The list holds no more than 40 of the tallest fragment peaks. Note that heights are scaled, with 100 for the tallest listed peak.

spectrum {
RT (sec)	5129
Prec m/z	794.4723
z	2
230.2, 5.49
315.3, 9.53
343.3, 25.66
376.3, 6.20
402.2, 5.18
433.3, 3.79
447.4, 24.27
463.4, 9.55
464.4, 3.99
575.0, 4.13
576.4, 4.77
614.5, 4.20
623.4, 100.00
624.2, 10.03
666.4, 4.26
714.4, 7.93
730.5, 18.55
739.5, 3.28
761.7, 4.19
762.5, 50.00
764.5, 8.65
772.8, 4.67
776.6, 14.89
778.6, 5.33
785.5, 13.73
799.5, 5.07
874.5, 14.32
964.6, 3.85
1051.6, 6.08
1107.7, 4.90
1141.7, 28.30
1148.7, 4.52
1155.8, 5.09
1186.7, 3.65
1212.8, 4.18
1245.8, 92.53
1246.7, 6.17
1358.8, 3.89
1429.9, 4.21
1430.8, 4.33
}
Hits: {"[+229.1629]-LPPSSITTDAK[+229.1629]": 0.99}
Chemical formula: C65[13C]8H124N14[15N]2O22 | Calculated mass: 1586.9285 Da | Error: +1.0 ppm | Cleavages seen: 7 of 10 | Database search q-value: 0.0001 | Protein: Nuclear factor related to kappa-B-binding protein (NFRKB, Q6P4R8) | Protein positions: 955-965 | Observed mass: 1586.930 Da | Residues whose order the peaks leave open: S5-I6, T7-D9
Annotated peaks: a1 = 315.3, b1 = 343.3, y1 = 376.3, y2 = 447.4, y9 2+ = 575.0, y10-H2O 2+ = 614.5, y10 2+ = 623.4, y5 = 764.5, parent-H2O 2+ = 785.5, y7 = 964.6, y8 = 1051.6, b9 = 1141.7, y9 = 1148.7, b10 = 1212.8, y10 = 1245.8, y10 isotope = 1246.7

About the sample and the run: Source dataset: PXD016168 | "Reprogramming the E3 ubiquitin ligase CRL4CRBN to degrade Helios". Organism(s): Homo sapiens. Recorded for this sample: run type: fraction series; strain: Jurkat; material: cells; health: T-cell acute lymphoblastic leukemia cell line; time: 4 hours; tmt channels: vehicle (DMSO) x3, ALV1 1 µM, ALV2 1 µM; fraction: 19. Protease for the digest: trypsin. The fragmentation method was CID, and the measurements were made on Orbitrap Fusion Lumos. Fragment tolerance: 0.5 m/z.